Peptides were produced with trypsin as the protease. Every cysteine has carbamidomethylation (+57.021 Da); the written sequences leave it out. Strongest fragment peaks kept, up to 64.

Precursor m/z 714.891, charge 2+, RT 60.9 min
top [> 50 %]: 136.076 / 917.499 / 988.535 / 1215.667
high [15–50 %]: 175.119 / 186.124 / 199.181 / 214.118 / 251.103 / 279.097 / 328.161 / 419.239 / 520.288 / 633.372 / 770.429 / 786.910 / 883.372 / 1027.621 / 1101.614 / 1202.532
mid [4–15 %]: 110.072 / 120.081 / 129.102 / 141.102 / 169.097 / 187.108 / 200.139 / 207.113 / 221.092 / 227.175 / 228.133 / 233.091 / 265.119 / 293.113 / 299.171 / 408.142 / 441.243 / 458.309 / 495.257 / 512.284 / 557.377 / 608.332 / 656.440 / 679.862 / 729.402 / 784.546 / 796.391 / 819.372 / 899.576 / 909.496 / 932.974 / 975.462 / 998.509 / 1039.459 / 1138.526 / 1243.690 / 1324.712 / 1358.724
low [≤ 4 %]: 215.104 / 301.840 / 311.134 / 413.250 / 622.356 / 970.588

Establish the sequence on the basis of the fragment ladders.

In neutral form, the 2+ precursor at m/z 714.891 has a mass of 1427.767 Da.

In the y series, reading runs from the C-terminus and begins at water plus a proton (19.018):
y1 175.119: +156.101 = R
y3 419.239: +244.120 = possibly F + P, or L/I + M
y4 520.288: +101.049 = T
y5 633.372: +113.084 = L/I
y6 770.429: +137.057 = H
y7 917.499: +147.070 = F
y8 988.535: +71.036 = A
y9 1101.614: +113.079 = L/I
y10 1215.667: +114.053 = N
Intact peptide (MH+) less the final y ion: 213.11 = possibly G + R, or N + V

b ladder from the N-terminus, baseline proton = 1.007:
b2 214.118: +213.111 = possibly G + R, or N + V
b3 328.161: +114.043 = N
b4 441.243: +113.082 = L/I
b5 512.284: +71.041 = A
b(n) 909.496: +397.212 = a gap that this step does not resolve

Sequence with mass gaps: (213.111 Da)NLAFHLT(244.120 Da)R. Each L may be isoleucine.

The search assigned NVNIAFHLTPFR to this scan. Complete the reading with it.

NV accounts for the 213.111 gap (calc. 213.111).
PF accounts for the 244.120 gap (calc. 244.121).
Whole peptide: calculated 1427.767 Da, measured 1427.767.

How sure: confident
Peak identities: 110.072 is imm. H, 120.081 is imm. F, 175.119 is y1, 186.124 is a2, 200.139 is int NI-28, 214.118 is b2, 228.133 is int NI, 299.171 is int NIA, 311.134 is b3-17, 328.161 is b3, 413.250 is a4, 419.239 is y3, 441.243 is b4, 495.257 is b5-17, 512.284 is b5, 520.288 is y4, 608.332 is y10^2, 633.372 is y5, 770.429 is y6, 909.496 is b8, 917.499 is y7, 988.535 is y8, 1101.614 is y9, 1215.667 is y10